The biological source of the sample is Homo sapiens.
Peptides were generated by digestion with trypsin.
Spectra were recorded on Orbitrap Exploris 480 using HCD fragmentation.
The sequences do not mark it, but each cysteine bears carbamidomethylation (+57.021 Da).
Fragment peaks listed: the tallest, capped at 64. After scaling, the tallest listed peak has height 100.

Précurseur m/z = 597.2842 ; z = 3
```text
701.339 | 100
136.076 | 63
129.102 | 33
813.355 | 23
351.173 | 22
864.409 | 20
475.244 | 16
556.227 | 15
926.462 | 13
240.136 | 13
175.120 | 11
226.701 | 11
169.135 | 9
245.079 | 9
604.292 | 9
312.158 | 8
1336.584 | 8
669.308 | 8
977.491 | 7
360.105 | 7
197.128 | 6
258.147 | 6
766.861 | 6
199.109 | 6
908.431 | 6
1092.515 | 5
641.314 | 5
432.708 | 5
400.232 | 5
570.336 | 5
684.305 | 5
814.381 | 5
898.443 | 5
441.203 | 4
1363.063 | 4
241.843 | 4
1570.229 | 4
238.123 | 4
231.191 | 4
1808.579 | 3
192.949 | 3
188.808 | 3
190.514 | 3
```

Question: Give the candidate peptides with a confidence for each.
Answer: KEPVDEDLYPEHYR [99%]

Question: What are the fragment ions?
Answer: 136.08 imm(Y), 169.14 PV-CO internal, 175.12 y1, 197.13 PV internal, 238.12 y3++, 240.14 b2-H2O, 245.08 DE internal, 258.15 b2, 312.16 PVD internal, 351.17 y5++, 360.11 DED internal, 432.71 y6++, 441.20 EPVD internal, 475.24 y3, 556.23 PVDED internal, 604.29 y4, 684.31 y5-NH3, 701.34 y5, 766.86 y12++, 813.36 b7, 864.41 y6, 908.43 b8-H2O, 926.46 b8, 977.49 y7, 1092.52 y8, 1336.58 y10

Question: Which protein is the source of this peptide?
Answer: DNA (cytosine-5)-methyltransferase 1 (DNMT1, P26358), residues 961 to 974.

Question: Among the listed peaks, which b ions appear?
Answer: b2, b7 and b8.